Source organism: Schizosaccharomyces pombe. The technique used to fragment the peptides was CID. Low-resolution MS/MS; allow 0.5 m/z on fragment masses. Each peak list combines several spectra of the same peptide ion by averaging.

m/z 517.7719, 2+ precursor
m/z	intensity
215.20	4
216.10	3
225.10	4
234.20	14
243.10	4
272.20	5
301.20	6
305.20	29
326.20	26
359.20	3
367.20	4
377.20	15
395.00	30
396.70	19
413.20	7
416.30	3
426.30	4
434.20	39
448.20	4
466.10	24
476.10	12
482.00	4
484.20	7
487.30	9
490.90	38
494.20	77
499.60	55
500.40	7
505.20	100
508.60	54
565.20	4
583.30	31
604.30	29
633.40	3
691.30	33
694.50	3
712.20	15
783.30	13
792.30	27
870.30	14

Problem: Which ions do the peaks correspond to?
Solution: 234.20 [y2] | 305.20 [y3] | 434.20 [y4] | 505.20 [y5] | 604.30 [y6] | 691.30 [y7] | 792.30 [y8] | 396.70 [y8 2+] | 243.10 [b2] | 416.30 [y4-H2O] | 487.30 [y5-H2O] | 225.10 [b2-H2O] | 326.20 [b3-H2O] | 413.20 [b4-H2O] | 583.30 [b6-H2O] | 783.30 [b8-H2O] | 870.30 [b9-H2O] | 215.20 [a2] | 508.60 [parent-H2O 2+]

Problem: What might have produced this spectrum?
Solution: ELTSVAEASK (99%)